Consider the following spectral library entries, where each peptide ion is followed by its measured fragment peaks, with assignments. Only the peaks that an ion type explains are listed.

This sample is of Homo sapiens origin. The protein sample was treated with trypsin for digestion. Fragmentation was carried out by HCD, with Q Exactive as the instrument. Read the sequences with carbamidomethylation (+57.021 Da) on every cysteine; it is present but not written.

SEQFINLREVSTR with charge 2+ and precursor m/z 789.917
101.071 37 immonium Q
120.081 13 immonium F
175.119 89 y_1
189.087 24 a_2
217.082 24 b_2
258.108 16 internal EQ
259.143 16 y_2-NH3
345.140 47 b_3
363.198 17 y_3
462.266 38 y_4
492.207 46 b_4
591.309 18 y_5
673.363 17 y_11-NH3++
681.876 100 y_11++
730.380 33 y_6-NH3
780.910 77 prec-H2O++
843.465 16 y_7-NH3
957.509 73 y_8-NH3
1070.596 50 y_9-NH3
1089.564 12 a_9
1117.559 28 b_9
1216.624 17 b_10
1217.661 41 y_10-NH3
1303.665 16 b_11
1376.706 17 a_12
1404.714 22 b_12
Posterior probability: 99%

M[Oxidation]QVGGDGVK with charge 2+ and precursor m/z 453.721
101.071 14 immonium Q
129.102 95 y_1-H2O
130.086 39 y_1-NH3
147.113 58 y_1
212.103 17 b_2-CH4SO
246.181 3 y_2
259.075 13 b_2-NH3
276.101 28 b_2
287.098 8 internal GGDG
303.202 37 y_3
311.171 9 b_3-CH4SO
329.145 2 internal VGGD
358.145 2 b_3-NH3
375.169 15 b_3
418.229 3 y_4
421.722 25 prec-CH4SO++
445.206 7 prec-NH3++
457.240 5 y_5-H2O
475.250 9 y_5
514.262 3 y_6-H2O
532.272 100 y_6
540.240 2 b_6-CH4SO
597.260 2 b_7-CH4SO
631.340 72 y_7
741.387 2 y_8-H2O
742.372 29 y_8-NH3
759.394 6 y_8
Posterior probability: 99%

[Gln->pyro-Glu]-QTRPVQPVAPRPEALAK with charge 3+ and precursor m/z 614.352
101.071 7 immonium Q
129.102 100 y_1-H2O
130.086 20 y_1-NH3
147.113 30 y_1
218.150 13 y_2
347.188 5 b_6++
369.188 5 b_3
565.311 7 b_5
693.368 18 b_6
720.391 14 b_13++
755.910 25 b_14++
812.451 37 b_15++
847.968 35 b_16++
881.519 4 y_8
952.552 5 y_9
1148.681 6 y_11
Posterior probability: 99%

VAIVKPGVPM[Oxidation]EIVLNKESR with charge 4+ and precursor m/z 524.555
143.118 79 a_2
155.081 32 internal PG
157.133 26 internal AI-CO
169.133 11 internal VP-CO
171.113 57 b_2
175.119 12 y_1
185.128 25 internal AI
185.165 28 internal IV-CO
197.128 9 internal VP
213.160 13 internal IV
226.155 14 internal KP
228.171 28 internal VK
245.095 22 internal PM[Oxidation]
254.150 30 internal PGV
262.151 36 y_2
284.196 21 b_3
374.138 28 internal PM[Oxidation]E
382.245 39 internal VKPG
391.193 21 y_3
423.247 10 y_7++
444.570 27 y_11+++
479.787 9 y_8++
487.222 22 internal PM[Oxidation]EI
519.288 21 y_4
571.650 9 y_15+++
585.827 8 y_10-CH4SO++
586.286 14 internal PM[Oxidation]EIV
616.304 8 y_5-NH3
617.827 11 y_10++
633.330 51 y_5
634.353 68 y_11-CH4SO++
665.434 29 b_7
666.351 100 y_11++
746.414 70 y_6
760.923 37 y_14-CH4SO++
764.501 12 b_8
792.922 73 y_14++
824.971 11 y_15-CH4SO++
845.482 84 y_7
856.971 14 y_15++
857.473 16 y_15++ isotope
958.566 29 y_8
1087.608 34 y_9
1267.698 26 y_11-CH4SO
1331.697 19 y_11
Posterior probability: 99%